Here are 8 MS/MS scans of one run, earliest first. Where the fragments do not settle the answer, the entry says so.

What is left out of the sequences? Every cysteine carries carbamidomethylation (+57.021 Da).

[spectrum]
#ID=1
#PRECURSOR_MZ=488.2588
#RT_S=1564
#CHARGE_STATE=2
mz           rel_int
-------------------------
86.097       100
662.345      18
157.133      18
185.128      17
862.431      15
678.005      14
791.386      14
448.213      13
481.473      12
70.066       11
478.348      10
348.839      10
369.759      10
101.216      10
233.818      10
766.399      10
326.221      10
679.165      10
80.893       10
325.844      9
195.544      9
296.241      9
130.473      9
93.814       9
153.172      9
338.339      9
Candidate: LTAEEERK 25%; else LATEEERK 20%
Peak identities (top candidate): 86.10 L/I immonium; 862.43 y7

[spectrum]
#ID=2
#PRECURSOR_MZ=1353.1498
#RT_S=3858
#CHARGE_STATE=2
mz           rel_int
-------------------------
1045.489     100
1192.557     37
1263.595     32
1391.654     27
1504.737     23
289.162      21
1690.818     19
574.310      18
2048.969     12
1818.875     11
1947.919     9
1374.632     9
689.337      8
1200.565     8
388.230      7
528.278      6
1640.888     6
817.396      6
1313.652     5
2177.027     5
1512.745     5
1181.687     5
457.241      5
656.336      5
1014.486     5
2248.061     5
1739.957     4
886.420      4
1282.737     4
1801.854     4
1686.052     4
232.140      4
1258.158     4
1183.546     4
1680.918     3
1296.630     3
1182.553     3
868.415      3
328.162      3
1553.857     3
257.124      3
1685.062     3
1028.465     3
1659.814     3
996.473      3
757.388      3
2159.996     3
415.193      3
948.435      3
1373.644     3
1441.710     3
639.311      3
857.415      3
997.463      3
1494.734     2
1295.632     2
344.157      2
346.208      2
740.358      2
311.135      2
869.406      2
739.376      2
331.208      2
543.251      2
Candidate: no reliable match

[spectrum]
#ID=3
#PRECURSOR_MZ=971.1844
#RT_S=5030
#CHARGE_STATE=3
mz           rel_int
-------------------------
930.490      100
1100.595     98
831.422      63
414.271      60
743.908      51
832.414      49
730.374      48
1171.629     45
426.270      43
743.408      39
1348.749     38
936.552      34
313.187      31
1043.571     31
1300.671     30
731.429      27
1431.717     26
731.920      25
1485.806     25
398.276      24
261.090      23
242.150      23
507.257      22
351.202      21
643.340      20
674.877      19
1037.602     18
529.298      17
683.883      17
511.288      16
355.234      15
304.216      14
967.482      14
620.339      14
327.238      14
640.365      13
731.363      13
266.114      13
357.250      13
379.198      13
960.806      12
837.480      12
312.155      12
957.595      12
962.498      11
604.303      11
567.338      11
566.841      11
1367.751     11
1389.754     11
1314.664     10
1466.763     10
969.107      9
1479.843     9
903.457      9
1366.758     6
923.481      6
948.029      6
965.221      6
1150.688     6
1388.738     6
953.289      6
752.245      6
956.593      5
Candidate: unidentified
Some peaks fit a peptide that may have been co-isolated: LAGLAPNTVVTLESLMEAGIVTSNDGPLK (3+), giving 242.15 b3; 355.23 b4; 357.25 y3; 414.27 y4; 426.27 b5; 529.30 y5; 643.34 y6; 730.37 y7; 831.42 y8; 837.48 b9; 930.49 y9; 936.55 b10; 1037.60 b11; 1043.57 y10; 1100.60 y11; 1150.69 b12; 1171.63 y12; 1300.67 y13; 1366.76 b14; 1431.72 y14; 1479.84 b15

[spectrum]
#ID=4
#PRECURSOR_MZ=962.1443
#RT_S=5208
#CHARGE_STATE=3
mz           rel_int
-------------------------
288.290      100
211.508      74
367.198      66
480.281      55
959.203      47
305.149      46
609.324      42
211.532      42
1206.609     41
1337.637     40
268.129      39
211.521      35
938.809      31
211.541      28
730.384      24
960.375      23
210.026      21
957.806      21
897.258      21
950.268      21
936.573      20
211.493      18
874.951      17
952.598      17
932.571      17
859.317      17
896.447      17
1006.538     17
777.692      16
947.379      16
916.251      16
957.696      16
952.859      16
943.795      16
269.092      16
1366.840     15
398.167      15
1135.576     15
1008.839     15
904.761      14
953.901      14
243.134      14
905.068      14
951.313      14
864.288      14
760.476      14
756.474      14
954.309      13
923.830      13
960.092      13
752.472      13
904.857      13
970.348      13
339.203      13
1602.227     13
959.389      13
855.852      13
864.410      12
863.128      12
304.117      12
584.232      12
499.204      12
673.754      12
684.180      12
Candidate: not identified

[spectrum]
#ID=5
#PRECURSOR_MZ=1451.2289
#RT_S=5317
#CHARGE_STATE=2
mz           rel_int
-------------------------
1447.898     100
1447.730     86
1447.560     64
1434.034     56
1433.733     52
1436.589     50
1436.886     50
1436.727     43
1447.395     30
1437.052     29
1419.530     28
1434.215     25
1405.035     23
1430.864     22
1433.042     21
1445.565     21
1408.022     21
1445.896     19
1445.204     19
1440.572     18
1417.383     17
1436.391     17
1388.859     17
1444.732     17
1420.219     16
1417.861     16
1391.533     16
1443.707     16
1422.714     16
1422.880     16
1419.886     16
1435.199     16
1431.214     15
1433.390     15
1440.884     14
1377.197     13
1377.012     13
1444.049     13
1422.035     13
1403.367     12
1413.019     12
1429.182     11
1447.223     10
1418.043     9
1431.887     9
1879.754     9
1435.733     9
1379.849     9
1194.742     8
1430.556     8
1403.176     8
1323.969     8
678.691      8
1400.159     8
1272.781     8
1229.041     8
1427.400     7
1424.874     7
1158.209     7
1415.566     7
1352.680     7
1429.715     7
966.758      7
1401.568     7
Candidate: unassigned

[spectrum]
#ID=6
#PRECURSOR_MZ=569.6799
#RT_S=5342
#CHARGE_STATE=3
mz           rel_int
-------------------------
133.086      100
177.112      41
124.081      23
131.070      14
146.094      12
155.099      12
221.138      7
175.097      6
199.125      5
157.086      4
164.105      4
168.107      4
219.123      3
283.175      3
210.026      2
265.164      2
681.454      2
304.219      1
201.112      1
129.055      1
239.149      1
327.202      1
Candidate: unidentified

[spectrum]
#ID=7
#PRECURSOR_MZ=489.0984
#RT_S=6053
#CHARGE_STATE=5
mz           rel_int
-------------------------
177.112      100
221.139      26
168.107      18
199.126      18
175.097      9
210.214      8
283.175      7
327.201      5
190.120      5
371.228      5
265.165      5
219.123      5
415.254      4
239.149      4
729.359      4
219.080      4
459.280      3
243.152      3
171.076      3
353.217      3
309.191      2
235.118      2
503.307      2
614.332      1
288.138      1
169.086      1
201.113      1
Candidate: no reliable match

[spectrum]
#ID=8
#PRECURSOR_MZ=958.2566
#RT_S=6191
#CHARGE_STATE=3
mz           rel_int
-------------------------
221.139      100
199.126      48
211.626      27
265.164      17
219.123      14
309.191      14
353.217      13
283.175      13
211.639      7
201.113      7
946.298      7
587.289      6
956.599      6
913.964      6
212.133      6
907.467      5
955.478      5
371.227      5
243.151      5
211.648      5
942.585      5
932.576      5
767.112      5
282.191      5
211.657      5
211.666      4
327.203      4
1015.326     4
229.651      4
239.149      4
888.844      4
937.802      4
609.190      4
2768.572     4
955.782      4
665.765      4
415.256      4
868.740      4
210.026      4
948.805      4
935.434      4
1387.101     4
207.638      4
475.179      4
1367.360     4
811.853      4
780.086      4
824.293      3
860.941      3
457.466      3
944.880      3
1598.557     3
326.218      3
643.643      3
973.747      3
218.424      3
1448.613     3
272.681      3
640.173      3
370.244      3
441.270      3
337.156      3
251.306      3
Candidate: unidentified

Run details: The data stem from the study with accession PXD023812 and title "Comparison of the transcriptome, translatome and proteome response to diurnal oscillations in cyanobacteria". The material is from Synechocystis sp. PCC 6803 substr. GT-I. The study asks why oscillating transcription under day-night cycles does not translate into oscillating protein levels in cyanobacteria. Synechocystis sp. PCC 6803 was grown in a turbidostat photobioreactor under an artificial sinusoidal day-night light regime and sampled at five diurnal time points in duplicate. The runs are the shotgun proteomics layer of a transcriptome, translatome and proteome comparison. Digestion of the proteins employed trypsin. These are HCD spectra acquired on Q Exactive HF.